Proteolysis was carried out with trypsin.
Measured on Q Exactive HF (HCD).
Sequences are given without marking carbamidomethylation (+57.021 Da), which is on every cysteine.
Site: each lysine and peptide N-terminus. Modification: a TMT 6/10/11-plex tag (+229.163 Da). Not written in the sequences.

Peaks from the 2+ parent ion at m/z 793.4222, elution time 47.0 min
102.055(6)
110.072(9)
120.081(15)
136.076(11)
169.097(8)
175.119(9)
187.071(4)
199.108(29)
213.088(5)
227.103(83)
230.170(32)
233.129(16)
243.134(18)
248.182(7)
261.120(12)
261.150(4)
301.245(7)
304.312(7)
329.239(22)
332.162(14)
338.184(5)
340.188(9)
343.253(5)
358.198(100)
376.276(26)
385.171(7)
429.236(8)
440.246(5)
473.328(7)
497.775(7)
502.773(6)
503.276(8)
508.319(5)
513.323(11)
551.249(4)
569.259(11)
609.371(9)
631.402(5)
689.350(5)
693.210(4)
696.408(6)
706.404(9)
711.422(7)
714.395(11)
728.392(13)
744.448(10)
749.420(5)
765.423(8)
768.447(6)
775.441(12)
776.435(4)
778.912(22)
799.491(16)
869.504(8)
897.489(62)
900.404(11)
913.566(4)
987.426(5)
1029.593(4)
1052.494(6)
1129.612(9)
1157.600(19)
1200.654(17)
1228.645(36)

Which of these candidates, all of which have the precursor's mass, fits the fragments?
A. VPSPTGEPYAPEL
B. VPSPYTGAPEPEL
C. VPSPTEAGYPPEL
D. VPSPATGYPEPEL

Option A, VPSPTGEPYAPEL. b and y ion matches: 10 for A, 5 for B, 6 for C and 5 for D.

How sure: 99%
Interpreted peaks: y3+ 358.198, y4+ 429.236, y6+ 689.350, b1+ 329.239, b3+ 513.323, b5+ 711.422, b6+ 768.447, b7+ 897.489, b9+ 1157.600, b10+ 1228.645, y2-H2O+ 243.134, y3-H2O+ 340.188, a1+ 301.245, a9+ 1129.612, a10+ 1200.654, internal PYA 332.162, internal PTGE 385.171, internal PSPTGE 569.259, imm E 102.055, imm Y 136.076, tag ion 230.170